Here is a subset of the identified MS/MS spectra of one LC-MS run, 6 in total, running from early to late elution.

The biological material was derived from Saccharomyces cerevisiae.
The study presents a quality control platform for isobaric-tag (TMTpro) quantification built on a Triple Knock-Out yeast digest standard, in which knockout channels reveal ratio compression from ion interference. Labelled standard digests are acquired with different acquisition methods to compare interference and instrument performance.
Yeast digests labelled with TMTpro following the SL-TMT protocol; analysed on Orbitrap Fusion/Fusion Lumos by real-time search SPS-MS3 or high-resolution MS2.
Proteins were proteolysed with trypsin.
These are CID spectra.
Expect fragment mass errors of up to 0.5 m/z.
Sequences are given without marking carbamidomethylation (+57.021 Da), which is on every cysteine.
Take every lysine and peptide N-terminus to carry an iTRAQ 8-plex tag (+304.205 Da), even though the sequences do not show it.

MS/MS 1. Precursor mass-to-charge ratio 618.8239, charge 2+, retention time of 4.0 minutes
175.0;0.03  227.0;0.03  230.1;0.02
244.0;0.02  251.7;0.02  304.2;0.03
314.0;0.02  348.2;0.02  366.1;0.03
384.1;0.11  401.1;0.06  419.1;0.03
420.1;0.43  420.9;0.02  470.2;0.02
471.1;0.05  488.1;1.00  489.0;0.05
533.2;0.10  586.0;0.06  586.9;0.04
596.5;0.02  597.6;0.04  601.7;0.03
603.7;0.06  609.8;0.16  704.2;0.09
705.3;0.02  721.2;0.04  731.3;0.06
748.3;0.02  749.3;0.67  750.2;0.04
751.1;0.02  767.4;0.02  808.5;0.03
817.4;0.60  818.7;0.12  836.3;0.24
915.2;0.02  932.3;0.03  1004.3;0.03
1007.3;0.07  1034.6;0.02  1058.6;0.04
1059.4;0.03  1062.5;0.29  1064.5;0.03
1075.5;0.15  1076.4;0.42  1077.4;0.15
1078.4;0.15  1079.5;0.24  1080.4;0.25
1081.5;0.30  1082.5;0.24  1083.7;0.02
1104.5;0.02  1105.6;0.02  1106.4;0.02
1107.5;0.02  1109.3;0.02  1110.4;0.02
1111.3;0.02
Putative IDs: {"DISESPER": "high, 99%"}
Peak labels:
mz,ion
175.0,y1
384.1,y3-NH3
401.1,y3
420.1,b1
420.9,b1 isotope
470.2,y4-H2O
471.1,y4-NH3
488.1,y4
489.0,y4 isotope
533.2,b2
609.8,prec-H2O(2+)
704.2,y6
705.3,y6 isotope
731.3,b4-H2O
749.3,b4
750.2,b4 isotope
817.4,y7
836.3,b5
1062.5,b7

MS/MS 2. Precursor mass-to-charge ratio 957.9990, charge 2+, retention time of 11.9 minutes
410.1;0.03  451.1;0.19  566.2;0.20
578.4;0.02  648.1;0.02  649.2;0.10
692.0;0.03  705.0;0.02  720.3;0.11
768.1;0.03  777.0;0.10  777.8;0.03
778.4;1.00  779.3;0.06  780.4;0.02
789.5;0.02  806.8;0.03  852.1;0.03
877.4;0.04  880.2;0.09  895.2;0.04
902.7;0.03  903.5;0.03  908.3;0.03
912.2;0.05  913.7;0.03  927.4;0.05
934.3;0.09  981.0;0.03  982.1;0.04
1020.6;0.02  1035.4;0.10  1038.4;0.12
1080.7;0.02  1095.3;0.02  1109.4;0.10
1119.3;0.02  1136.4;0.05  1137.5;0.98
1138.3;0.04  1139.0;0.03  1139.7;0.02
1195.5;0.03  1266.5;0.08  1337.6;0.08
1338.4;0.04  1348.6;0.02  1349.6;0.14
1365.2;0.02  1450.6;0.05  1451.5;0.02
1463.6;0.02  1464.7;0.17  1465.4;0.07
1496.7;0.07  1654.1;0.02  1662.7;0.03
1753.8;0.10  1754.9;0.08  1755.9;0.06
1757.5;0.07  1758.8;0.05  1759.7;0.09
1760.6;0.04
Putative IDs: {"CIAACTGVPDDK": "high, 99%"}
Peak labels:
mz,ion
451.1,y1
566.2,y2
649.2,b3
720.3,b4
778.4,y4
779.3,y4 isotope
877.4,y5
880.2,b5
934.3,y6
1035.4,y7
1038.4,b7
1109.4,a8
1137.5,b8
1195.5,y8
1266.5,y9
1337.6,y10
1338.4,y10 isotope
1349.6,b10
1450.6,y11
1451.5,y11 isotope
1464.7,b11

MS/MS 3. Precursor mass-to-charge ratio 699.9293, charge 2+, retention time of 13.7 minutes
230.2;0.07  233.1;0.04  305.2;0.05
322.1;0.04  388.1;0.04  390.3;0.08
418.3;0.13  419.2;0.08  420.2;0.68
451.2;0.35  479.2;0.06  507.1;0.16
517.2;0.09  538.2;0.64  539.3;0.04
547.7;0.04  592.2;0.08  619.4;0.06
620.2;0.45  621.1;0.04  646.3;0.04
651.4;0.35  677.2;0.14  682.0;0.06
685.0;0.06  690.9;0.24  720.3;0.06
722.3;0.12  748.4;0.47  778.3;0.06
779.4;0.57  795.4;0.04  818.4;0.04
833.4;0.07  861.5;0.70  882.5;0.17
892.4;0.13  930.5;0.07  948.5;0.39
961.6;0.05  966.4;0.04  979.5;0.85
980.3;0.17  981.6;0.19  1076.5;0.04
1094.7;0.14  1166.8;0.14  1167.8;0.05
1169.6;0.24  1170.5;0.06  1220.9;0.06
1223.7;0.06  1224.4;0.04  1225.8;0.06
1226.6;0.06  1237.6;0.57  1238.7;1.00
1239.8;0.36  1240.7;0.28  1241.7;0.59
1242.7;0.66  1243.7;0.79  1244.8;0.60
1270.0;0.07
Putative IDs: {"DSLGALSK": "fairly high, 90%"}
Peak labels:
mz,ion
390.3,y5(2+)
420.2,b1
451.2,y1
479.2,a2
507.1,b2
538.2,y2
539.3,y2 isotope
592.2,a3
620.2,b3
621.1,b3 isotope
651.4,y3
690.9,prec-H2O(2+)
720.3,a5
722.3,y4
748.4,b5
779.4,y5
833.4,a6
861.5,b6
892.4,y6
930.5,b7-H2O
948.5,b7
961.6,y7-H2O
979.5,y7

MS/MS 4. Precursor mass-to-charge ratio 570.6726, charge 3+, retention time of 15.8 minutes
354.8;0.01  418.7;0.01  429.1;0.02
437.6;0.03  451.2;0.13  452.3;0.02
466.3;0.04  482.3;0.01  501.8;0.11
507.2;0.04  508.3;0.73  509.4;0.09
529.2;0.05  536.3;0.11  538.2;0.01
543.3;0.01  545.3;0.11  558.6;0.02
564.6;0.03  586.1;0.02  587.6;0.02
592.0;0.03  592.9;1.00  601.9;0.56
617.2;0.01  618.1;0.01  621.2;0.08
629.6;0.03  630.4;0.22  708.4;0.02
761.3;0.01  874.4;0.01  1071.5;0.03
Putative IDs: {"VDNQIGASIGK": "high, 99%"}
Peak labels:
mz,ion
437.6,b5(2+)
451.2,y1
452.3,y1 isotope
501.8,b7(2+)
508.3,y2
509.4,y2 isotope
536.3,b8-H2O(2+)
545.3,b8(2+)
564.6,prec-H2O(3+)
592.9,b9-H2O(2+)
601.9,b9(2+)
621.2,y3 or b10-H2O(2+)
630.4,b10(2+)
708.4,y4
874.4,b5
1071.5,b8-H2O

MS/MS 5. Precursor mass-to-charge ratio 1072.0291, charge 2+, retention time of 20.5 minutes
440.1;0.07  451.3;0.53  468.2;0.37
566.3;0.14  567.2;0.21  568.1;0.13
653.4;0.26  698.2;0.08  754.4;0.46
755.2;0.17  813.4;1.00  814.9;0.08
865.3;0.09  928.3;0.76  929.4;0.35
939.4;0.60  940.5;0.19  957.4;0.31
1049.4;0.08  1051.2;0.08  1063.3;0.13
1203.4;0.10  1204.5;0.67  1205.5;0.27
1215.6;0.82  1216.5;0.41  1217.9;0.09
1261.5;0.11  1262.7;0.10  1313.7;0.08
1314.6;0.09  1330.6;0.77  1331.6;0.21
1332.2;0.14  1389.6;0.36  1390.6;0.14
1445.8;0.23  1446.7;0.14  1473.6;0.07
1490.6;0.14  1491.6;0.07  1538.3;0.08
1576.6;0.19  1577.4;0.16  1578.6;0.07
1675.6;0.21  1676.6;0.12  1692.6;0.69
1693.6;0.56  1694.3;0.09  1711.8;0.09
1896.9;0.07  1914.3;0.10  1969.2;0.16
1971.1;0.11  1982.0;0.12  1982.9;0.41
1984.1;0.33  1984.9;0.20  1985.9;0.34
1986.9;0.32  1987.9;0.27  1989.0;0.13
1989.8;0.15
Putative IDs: {"YVMDDFEGQTSDK": "high, 99%"}
Peak labels:
mz,ion
440.1,a1
451.3,y1
468.2,b1
566.3,y2
567.2,b2
653.4,y3
698.2,b3
754.4,y4
755.2,y4 isotope
813.4,b4
865.3,y5-NH3
928.3,b5
929.4,b5 isotope
939.4,y6
940.5,y6 isotope
1063.3,prec-H2O(2+)
1204.5,b7
1205.5,b7 isotope
1215.6,y8
1216.5,y8 isotope
1261.5,b8
1262.7,b8 isotope
1313.7,y9-NH3
1330.6,y9
1331.6,y9 isotope
1389.6,b9
1390.6,b9 isotope
1445.8,y10
1446.7,y10 isotope
1473.6,b10-NH3
1490.6,b10
1491.6,b10 isotope
1576.6,y11
1577.4,y11 isotope
1675.6,y12 or b12-NH3
1692.6,b12
1693.6,b12 isotope

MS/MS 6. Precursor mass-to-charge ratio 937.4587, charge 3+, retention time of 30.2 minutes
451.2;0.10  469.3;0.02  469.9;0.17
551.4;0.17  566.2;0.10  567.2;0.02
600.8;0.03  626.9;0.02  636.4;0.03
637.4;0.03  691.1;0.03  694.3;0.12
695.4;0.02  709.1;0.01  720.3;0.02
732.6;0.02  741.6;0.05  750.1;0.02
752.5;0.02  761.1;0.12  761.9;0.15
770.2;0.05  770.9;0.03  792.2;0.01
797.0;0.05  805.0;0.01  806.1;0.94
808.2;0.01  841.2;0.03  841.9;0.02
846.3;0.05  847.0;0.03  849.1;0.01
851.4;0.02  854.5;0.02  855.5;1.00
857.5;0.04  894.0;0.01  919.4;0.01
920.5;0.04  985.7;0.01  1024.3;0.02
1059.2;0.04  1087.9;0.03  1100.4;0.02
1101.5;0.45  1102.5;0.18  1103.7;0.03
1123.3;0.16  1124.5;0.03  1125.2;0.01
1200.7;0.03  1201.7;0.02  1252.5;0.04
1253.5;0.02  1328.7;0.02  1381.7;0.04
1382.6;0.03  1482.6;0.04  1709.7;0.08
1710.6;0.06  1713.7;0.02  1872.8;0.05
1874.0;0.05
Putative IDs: {"NWDSGCVEETGAVYPFGADK": "high, 99%"}
Peak labels:
mz,ion
451.2,y1
469.9,y6(2+)
551.4,y7(2+)
566.2,y2
567.2,y2 isotope
600.8,y8(2+)
636.4,y9(2+)
637.4,y3
694.3,y4
695.4,y4 isotope
720.3,b3
761.1,b11-H2O(2+)
770.2,b11(2+)
797.0,b12-H2O(2+)
806.1,b12(2+)
855.5,b13(2+)
920.5,y6-H2O
1087.9,b17(2+)
1101.5,y7
1102.5,y7 isotope
1123.3,b7 or b18(2+)
1200.7,y8
1201.7,y8 isotope
1252.5,b8
1253.5,b8 isotope
1328.7,y10
1381.7,b9
1382.6,b9 isotope
1482.6,b10
1709.7,b13
1710.6,b13 isotope
1872.8,b14
1874.0,b14 isotope